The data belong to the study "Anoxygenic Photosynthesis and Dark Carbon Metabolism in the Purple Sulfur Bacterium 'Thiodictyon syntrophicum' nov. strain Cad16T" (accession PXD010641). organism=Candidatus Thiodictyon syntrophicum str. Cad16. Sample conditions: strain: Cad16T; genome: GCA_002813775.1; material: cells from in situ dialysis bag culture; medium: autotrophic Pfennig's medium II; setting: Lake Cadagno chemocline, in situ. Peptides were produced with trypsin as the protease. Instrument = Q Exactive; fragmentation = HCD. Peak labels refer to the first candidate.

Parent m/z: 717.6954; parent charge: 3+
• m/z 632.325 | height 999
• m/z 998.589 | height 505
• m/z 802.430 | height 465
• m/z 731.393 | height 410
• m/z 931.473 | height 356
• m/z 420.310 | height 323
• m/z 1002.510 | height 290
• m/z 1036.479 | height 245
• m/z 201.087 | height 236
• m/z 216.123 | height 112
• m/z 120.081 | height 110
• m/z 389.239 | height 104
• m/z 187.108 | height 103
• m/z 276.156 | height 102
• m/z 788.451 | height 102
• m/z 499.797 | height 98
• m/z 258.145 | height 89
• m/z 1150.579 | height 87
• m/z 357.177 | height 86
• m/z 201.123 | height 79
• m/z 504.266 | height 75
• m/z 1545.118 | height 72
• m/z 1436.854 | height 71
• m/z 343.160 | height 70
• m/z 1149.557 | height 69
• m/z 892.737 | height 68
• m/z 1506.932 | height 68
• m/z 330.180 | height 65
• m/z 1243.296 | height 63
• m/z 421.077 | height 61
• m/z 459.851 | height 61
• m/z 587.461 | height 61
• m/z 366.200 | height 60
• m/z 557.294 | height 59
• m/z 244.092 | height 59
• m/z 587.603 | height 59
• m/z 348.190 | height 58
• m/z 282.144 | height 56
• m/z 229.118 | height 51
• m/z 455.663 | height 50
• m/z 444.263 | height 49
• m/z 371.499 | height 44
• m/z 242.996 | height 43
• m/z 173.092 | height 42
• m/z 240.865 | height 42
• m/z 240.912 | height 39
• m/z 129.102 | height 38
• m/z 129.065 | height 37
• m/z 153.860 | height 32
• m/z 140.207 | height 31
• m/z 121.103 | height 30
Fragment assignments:
* 276.156 = y2 +EK
* 389.239 = y3 +I
* 504.266 = y4 +D
* 632.325 = y6 +GA
* 731.393 = y7 +V
* 366.200 = y7++
* 802.430 = y8 +A
* 931.473 = y9 +E
* 1002.510 = y10 +A
* 201.123 = b2 +IS
* 348.190 = b3 +F
* 1036.479 = b9
* 1149.557 = b10 +I
* 129.102 = y1-H2O
* 258.145 = y2-H2O
* 557.294 = y5-H2O
* 330.180 = b3-H2O
* 129.065 = int(GA)
* 173.092 = int(AE-CO)
* 201.087 = int(AE)
* 229.118 = int(DI)
* 244.092 = int(NE)
* 343.160 = int(VGAD)
* 357.177 = int(NEL)
* 120.081 = immonium F
Leading candidate: ISFMNELSNIAEAVGADIEK
Match confidence: 99%
Alternatives: none
Error: +3.6 ppm; Matched intensity: 65%; Bond coverage: 11 of 19; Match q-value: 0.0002; Protein: UDP-glucose 6-dehydrogenase (THSYN_05605, A0A2K8U4L3); Residues: 221-240; Observed mass: 2150.064 Da